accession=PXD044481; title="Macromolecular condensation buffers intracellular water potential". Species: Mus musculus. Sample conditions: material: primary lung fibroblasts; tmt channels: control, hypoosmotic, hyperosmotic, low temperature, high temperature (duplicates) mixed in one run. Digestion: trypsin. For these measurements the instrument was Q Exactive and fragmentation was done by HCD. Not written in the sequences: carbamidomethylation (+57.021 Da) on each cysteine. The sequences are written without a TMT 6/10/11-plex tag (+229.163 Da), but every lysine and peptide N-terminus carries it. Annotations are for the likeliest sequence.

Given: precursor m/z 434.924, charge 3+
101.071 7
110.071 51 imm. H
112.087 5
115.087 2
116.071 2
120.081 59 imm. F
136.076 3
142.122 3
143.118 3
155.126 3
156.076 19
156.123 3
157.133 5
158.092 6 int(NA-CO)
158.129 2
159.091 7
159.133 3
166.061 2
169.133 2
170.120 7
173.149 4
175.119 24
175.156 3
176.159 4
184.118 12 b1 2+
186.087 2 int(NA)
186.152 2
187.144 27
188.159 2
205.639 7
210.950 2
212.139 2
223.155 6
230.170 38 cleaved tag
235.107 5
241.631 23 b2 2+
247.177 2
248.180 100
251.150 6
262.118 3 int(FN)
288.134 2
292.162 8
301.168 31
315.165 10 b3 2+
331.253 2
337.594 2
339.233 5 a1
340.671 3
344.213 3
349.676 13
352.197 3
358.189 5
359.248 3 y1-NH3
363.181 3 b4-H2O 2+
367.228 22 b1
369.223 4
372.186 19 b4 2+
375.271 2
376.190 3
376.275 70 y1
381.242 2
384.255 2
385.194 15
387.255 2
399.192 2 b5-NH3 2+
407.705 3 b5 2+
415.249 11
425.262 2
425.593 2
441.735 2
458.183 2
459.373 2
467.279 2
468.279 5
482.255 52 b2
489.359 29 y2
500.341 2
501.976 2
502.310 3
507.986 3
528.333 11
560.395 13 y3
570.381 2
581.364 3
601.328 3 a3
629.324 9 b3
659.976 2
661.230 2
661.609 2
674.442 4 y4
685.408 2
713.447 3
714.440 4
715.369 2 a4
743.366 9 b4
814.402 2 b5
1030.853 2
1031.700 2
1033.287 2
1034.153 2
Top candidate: HDFNALK
Posterior probability: 0.99
Formula: C54[13C]8H97N13[15N]2O15 | Matched intensity: 50% | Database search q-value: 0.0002 | Taxon: Mus musculus | Order not fixed by the main ion series: none